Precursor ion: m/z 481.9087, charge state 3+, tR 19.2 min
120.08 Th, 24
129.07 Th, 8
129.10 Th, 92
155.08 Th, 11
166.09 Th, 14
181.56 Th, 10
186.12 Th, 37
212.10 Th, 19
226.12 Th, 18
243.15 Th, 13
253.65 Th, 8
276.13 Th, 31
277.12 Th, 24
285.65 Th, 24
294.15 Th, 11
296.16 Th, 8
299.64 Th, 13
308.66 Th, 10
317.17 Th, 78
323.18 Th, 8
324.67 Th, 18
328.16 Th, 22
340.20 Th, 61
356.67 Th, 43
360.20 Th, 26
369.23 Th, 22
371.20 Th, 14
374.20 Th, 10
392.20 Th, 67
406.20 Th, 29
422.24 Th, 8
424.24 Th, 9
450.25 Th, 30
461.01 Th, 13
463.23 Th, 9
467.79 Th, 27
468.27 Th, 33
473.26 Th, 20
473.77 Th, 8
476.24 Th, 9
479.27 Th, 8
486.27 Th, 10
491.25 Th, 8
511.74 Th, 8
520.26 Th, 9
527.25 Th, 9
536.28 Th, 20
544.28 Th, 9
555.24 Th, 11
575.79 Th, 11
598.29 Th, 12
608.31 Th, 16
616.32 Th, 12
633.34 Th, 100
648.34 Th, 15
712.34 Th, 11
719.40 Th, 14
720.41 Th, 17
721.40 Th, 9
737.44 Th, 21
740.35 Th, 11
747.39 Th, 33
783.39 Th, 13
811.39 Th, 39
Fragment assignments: {"y1": 166.09, "y3": 422.24, "y4": 479.27, "y5": 536.28, "y6": 633.34, "y6++": 317.17, "b2": 129.07, "b6": 598.29, "b6++": 299.64, "b7++": 328.16, "b8++": 356.67, "b9": 811.39, "b9++": 406.20, "b12++": 511.74, "b13++": 575.79, "y2-H2O": 276.13, "y2-NH3": 277.12, "y6-NH3": 616.32, "y6-NH3++": 308.66, "b3-H2O++": 120.08, "b9-CH4SO": 747.39, "precursor-NH3+++": 476.24, "internal PGG": 212.10, "internal GKG": 243.15, "internal PGGK": 340.20}
Possible peptides:
1) AGKGM(ox)HGGVPGGKQF [0.98]
Modified residues: oxidation on M5
Matched intensity: 47%
Bonds covered: 10 of 14
From protein: Extracellular glycoprotein lacritin (LACRT, Q9GZZ8)
Organism: Homo sapiens
Neutral mass: 1442.704 Da

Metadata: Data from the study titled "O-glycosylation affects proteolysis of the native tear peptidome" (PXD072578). Source species: Homo sapiens. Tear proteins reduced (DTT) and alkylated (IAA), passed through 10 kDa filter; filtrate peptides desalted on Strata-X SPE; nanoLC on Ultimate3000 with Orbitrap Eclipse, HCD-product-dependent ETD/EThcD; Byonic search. Conditions of this sample: material: tear fluid; extract: endogenous peptides (10 kDa filtrate). Undigested sample; no protease applied. Fragment spectra were generated by HCD and measured on Orbitrap Eclipse.